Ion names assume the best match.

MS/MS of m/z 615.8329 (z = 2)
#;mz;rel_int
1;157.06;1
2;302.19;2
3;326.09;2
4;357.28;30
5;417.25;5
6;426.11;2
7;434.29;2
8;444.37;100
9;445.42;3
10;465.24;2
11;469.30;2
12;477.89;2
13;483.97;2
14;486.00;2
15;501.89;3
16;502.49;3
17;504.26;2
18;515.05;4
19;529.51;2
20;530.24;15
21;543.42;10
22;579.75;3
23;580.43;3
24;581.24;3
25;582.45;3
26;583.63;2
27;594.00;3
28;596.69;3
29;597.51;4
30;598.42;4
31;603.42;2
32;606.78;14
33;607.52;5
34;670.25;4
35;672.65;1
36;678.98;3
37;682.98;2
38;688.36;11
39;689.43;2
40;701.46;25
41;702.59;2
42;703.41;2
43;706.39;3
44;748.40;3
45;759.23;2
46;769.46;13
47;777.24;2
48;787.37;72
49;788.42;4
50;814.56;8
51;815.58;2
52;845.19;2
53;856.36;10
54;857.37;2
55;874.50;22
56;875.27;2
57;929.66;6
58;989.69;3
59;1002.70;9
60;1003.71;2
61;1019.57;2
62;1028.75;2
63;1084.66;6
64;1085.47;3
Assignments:
- 302.19: b3
- 357.28: y3
- 417.25: b4
- 444.37: y4
- 445.42: y4 isotope
- 465.24: y9++
- 515.05: y10++
- 530.24: b5
- 543.42: y5
- 597.51: y6-NH3
- 606.78: p-H2O++
- 688.36: b7
- 689.43: b7 isotope
- 701.46: y7
- 702.59: y7 isotope
- 769.46: b8-H2O
- 787.37: b8
- 788.42: b8 isotope
- 814.56: y8
- 815.58: y8 isotope
- 856.36: b9-H2O
- 857.37: b9-H2O isotope
- 874.50: b9
- 929.66: y9
- 1028.75: y10
- 1084.66: b11
- 1085.47: b11 isotope
Proposed peptides:
1) SDVDLSAVSPLK - high, 99%
Modifications: none
Elemental formula: C53H91N13O20
Precursor mass error: +0.7 ppm
Matched intensity: 80%
Bonds covered: 8 of 11
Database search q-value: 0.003
Observed mass: 1229.651 Da
Residues whose order the peaks leave open: S1-D2, S6-A7, P10-L11

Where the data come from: The sample: organism: bioreactor sludge metagenome; material: anaerobic bioreactor sludge; extract: SDS-PAGE gel fraction, trypsin digest; method: nanoLC-MS/MS, LTQ-Orbitrap. Protein digestion was performed with trypsin. The method of fragmentation was CID. The fragment scans are low resolution (about ±0.5 m/z).